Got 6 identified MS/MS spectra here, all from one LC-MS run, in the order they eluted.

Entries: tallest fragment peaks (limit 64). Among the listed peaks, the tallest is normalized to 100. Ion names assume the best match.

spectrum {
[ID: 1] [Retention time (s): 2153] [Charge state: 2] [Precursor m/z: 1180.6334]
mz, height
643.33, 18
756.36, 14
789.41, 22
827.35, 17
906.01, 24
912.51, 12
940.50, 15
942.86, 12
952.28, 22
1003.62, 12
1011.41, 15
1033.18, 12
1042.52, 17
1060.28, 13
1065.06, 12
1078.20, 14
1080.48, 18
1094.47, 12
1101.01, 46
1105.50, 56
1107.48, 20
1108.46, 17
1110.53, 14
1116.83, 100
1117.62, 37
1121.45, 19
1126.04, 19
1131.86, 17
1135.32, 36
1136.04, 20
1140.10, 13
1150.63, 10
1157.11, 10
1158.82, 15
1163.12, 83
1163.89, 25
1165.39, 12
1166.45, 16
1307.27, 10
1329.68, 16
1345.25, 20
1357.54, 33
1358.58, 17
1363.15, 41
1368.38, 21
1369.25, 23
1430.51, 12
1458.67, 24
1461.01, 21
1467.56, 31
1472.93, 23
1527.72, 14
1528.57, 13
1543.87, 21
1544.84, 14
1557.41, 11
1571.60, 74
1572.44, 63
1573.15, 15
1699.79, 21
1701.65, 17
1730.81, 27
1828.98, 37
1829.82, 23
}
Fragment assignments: 789.41 y7+ | 1003.62 y9+ | 1065.06 y20++ | 827.35 b8+ | 940.50 b9+ | 1011.41 b10+ | 1357.54 b13+ | 1458.67 b14+ | 1571.60 b15+ | 1699.79 b16+ | 1828.98 b17+ | 643.33 y6-H2O+ | 912.51 a9+ | 1358.58 b13+ 13C | 1572.44 b15+ 13C | 1829.82 b17+ 13C
Leading candidate: AC[Carbamidomethyl]GVSRPVIAC[Carbamidomethyl]SVTIKEGSQLK
Probability: 0.90
Bonds covered: 9 of 21

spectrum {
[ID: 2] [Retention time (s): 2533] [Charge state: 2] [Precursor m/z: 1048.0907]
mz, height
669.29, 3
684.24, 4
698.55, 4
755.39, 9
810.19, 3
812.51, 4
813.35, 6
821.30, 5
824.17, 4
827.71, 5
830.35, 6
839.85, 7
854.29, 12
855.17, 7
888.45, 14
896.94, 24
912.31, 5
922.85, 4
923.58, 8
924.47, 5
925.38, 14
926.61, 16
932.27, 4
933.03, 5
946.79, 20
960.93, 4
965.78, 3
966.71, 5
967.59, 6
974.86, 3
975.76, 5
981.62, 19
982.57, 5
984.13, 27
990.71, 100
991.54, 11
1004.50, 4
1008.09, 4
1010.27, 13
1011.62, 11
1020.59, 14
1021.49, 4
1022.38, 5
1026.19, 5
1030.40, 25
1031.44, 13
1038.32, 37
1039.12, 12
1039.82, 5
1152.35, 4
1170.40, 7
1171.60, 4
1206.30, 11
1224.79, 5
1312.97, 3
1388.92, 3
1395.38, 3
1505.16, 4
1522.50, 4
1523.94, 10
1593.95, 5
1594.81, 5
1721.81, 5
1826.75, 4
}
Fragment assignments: 1170.40 y13+ | 990.71 y21++ | 925.38 b9+ | 1038.32 b10+ | 1206.30 b12+ | 1522.50 b16+ | 1721.81 b18+ | 896.94 b19++ | 684.24 y8-NH3+ | 1152.35 y13-H2O+ | 981.62 y21-H2O++ | 1020.59 b10-H2O+ | 1010.27 a10+
Leading candidate: DGRGALQNIIPASTGAAKAVGK
Probability: 0.99
Bonds covered: 7 of 21

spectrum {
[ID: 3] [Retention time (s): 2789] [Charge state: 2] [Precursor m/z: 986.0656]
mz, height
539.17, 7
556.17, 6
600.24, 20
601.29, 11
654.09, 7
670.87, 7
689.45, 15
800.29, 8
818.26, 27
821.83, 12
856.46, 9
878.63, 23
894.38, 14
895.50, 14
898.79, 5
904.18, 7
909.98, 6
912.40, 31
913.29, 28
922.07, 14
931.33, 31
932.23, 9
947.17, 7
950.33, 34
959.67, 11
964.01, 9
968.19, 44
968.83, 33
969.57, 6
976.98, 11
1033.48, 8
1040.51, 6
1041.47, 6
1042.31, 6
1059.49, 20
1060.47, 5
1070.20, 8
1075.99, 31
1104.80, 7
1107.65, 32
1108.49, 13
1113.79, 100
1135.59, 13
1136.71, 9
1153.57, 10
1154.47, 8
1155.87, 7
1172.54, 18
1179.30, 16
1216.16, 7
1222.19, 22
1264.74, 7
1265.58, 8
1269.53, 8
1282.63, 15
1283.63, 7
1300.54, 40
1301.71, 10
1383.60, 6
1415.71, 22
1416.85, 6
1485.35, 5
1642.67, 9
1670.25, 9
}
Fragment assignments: 689.45 y6+ | 818.26 y7+ | 931.33 y8+ | 1059.49 y9+ | 1172.54 y10+ | 1300.54 y11+ | 1415.71 y12+ | 821.83 y14++ | 878.63 y15++ | 556.17 b5+ | 912.40 b8+ | 1040.51 b9+ | 1153.57 b10+ | 1282.63 b11+ | 1383.60 b12+ | 856.46 b15++ | 800.29 y7-H2O+ | 539.17 b5-NH3+ | 654.09 b6-NH3+ | 894.38 b8-H2O+ | 1135.59 b10-H2O+ | 1264.74 b11-H2O+ | 1265.58 b11-NH3+ | 976.98 p-H2O++ | 932.23 y8+ 13C | 1060.47 y9+ 13C | 1136.71 b10-H2O+ 13C | 1154.47 b10+ 13C | 1301.71 y11+ 13C | 1416.85 y12+ 13C
Leading candidate: NTLNIDKLKIETAQELK
Probability: 0.99
Bonds covered: 11 of 16

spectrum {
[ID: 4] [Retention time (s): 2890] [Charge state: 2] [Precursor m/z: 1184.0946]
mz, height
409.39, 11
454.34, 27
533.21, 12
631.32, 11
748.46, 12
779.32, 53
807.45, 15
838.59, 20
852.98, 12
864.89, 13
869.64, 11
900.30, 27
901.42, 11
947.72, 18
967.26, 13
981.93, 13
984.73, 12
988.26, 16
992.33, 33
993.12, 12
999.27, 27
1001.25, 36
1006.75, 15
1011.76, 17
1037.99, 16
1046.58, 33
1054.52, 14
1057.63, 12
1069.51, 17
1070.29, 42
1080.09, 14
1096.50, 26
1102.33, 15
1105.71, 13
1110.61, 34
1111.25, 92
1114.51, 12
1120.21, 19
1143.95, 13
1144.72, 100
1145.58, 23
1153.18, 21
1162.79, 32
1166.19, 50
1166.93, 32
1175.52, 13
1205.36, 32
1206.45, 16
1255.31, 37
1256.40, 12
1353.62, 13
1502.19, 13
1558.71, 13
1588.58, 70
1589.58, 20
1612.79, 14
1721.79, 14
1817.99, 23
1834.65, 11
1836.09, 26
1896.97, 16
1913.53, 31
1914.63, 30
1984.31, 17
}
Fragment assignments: 1144.72 y9+ | 1588.58 y13+ | 1001.25 y17++ | 1069.51 y18++ | 454.34 b5+ | 779.32 b8+ | 967.26 b10+ | 1721.79 b16+ | 1834.65 b17+ | 1046.58 b19++ | 1111.25 b20++ | 1896.97 y16-NH3+ | 1817.99 b17-NH3+ | 533.21 y4+ or b6-H2O+ | 1145.58 y9+ 13C | 1589.58 y13+ 13C
Leading candidate: SAAHSPLDTSKQPLC[Carbamidomethyl]QLWAEK
Probability: 0.99
Bonds covered: 10 of 20

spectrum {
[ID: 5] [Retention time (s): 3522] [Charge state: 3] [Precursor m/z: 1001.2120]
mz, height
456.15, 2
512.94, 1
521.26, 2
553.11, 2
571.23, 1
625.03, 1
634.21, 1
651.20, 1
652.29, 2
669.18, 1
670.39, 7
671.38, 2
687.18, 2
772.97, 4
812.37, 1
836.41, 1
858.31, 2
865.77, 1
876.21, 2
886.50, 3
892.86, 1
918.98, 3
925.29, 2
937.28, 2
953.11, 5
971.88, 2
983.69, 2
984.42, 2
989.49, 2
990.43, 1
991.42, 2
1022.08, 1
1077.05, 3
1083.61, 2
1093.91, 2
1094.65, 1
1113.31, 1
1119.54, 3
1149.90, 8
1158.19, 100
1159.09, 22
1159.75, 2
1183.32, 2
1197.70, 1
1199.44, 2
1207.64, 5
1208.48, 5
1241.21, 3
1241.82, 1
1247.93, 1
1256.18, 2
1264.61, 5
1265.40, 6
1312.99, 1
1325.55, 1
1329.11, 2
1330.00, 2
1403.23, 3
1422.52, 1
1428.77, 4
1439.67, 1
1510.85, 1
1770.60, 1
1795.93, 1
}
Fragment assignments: 1119.54 y9+ | 925.29 y15++ | 1158.19 y20++ | 1207.64 y21++ | 1264.61 y22++ | 1329.11 y23++ | 886.50 y23+++ | 1241.21 b23++ | 858.31 y7-H2O+ | 1149.90 y20-NH3++
Leading candidate: SGSLENVPNVGVNKNIFLKDQNIFVQK
Probability: 0.90
Bonds covered: 7 of 26

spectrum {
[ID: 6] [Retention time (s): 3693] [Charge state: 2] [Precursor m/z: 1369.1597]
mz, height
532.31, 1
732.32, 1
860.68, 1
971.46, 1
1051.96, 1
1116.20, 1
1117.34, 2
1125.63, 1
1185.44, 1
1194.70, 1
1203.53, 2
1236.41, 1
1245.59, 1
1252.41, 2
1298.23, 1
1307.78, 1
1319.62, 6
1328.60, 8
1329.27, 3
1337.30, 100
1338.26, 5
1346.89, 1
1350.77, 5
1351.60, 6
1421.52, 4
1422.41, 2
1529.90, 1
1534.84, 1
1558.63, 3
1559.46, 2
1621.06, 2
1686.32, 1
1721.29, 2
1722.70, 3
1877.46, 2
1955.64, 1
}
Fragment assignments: 532.31 y5+ | 732.32 y7+ | 1350.77 y13+ | 1421.52 y14+ | 1558.63 y15+ | 1422.41 y14+ 13C | 1559.46 y15+ 13C
Leading candidate: AIM[Oxidation]TYVSSFYHAFSGAQKAETAANR
Probability: 0.90
Bonds covered: 5 of 24

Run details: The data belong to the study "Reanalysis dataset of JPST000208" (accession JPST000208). Organism(s): Homo sapiens. Sample details: material: cultured cells; health: colorectal cancer; mixed cell lines: SW480 (non-metastatic) and SW620 (metastatic). The digest was prepared with trypsin. Source instrument: LTQ Orbitrap Velos. Low-resolution MS/MS; allow 0.5 m/z on fragment masses.